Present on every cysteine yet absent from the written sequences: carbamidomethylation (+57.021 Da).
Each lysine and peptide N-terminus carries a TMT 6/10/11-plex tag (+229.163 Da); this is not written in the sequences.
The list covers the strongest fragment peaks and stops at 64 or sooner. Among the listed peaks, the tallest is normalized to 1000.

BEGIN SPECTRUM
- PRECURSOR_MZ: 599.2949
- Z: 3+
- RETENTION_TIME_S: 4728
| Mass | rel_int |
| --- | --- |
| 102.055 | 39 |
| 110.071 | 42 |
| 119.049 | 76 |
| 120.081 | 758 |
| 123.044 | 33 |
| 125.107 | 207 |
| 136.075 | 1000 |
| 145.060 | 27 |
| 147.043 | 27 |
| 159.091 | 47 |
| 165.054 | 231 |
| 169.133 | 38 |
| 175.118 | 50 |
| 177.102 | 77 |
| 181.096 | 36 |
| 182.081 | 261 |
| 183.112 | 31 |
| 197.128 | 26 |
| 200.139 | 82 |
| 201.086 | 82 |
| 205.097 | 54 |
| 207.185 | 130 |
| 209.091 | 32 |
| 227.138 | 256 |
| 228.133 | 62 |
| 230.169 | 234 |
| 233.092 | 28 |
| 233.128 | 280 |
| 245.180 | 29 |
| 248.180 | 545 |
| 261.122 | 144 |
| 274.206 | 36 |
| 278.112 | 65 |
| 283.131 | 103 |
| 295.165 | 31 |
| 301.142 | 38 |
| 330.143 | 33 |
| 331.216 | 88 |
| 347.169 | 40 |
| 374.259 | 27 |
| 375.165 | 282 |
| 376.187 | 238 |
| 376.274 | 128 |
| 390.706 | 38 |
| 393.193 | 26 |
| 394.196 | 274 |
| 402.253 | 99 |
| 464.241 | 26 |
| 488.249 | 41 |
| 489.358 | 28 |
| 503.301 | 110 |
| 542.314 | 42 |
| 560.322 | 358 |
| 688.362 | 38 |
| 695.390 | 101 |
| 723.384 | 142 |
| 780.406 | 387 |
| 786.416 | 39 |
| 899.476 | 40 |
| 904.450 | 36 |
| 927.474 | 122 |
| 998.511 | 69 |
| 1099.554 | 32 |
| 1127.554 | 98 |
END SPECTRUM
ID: TATGYGFAEPYNLY
Probability correct: 99%
Mods: only the fixed ones; Chemical formula: C82[13C]4H119N16[15N]O25; Calculated mass: 1794.8668 Da; Precursor error: -2.2 ppm; Share of listed intensity explained: 63%; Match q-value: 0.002; From protein: Phosphatidylinositol 3-kinase regulatory subunit alpha (Pik3r1, P26450); Species: Mus musculus; Specificity: one end was not made by the enzyme
Marked peaks: 102.055 -> immonium E | 120.081 -> immonium F | 136.075 -> immonium Y | 177.102 -> int. GF-CO | 182.081 -> y1 | 200.139 -> int. NL-CO | 201.086 -> int. AE | 205.097 -> int. GF | 228.133 -> int. NL | 230.169 -> cleaved tag | 233.128 -> int. PY-CO | 261.122 -> int. PY | 278.112 -> int. YN | 295.165 -> y2 | 331.216 -> b1 | 374.259 -> a2 | 375.165 -> int. PYN | 402.253 -> b2 | 488.249 -> int. PYNL | 503.301 -> b3 | 542.314 -> b4-H2O | 560.322 -> b4 | 695.390 -> a5 | 723.384 -> b5 | 780.406 -> b6 | 899.476 -> a7 | 927.474 -> b7 | 998.511 -> b8 | 1099.554 -> a9 | 1127.554 -> b9

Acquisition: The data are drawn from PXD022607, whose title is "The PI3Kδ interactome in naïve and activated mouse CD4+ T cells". Sampled organism(s): Mus musculus. The sample: material: CD4+ T cell blasts; extract: streptavidin affinity purification; mixed: p110δ-AviTag vs control pull-down, unstimulated vs TCR-stimulated. The proteins were cleaved with trypsin. Acquired on Q Exactive Plus with HCD.